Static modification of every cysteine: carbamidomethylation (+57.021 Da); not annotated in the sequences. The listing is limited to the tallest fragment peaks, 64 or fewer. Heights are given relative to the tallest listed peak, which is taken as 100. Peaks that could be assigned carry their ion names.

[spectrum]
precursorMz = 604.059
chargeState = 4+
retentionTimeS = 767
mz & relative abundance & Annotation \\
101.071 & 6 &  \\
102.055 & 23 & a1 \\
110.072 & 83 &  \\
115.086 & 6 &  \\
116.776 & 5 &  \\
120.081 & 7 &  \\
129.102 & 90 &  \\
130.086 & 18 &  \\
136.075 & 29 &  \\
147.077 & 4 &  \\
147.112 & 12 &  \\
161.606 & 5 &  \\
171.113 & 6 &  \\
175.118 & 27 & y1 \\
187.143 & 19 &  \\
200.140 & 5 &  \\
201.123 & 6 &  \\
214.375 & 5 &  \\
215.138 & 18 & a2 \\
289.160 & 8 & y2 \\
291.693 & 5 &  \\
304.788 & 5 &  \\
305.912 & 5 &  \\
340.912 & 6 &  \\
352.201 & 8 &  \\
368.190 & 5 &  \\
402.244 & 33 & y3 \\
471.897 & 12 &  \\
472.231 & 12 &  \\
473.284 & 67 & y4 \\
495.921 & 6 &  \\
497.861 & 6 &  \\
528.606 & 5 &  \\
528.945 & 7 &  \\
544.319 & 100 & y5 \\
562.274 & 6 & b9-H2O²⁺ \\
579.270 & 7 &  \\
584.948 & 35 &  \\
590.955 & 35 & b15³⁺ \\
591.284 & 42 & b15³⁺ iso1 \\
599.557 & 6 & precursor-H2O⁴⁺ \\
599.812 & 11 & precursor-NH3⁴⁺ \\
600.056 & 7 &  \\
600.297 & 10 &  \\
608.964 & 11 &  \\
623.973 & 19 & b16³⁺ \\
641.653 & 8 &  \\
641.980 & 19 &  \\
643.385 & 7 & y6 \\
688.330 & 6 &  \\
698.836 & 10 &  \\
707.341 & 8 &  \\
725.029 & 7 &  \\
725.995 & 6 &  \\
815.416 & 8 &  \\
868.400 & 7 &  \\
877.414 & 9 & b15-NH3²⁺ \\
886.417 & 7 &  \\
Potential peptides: {"ELDGERERREKAEGDVAALNR": "90%"}
Chemical formula: C97H165N35O37
Share of listed intensity explained: 43%
Bond coverage: 6 of 20
Protein match: Tropomyosin alpha-4 chain (TPM4, P67936)
Organism: Homo sapiens
Precursor neutral mass: 2412.207 Da

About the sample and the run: The sample comes from Homo sapiens. Sample conditions: material: primary fibroblasts; treatment: interleukin 1-beta; extract: cytoplasmic fraction; method: Q Exactive, data-dependent, label-free. enzyme=trypsin. Note that fragmentation was by HCD.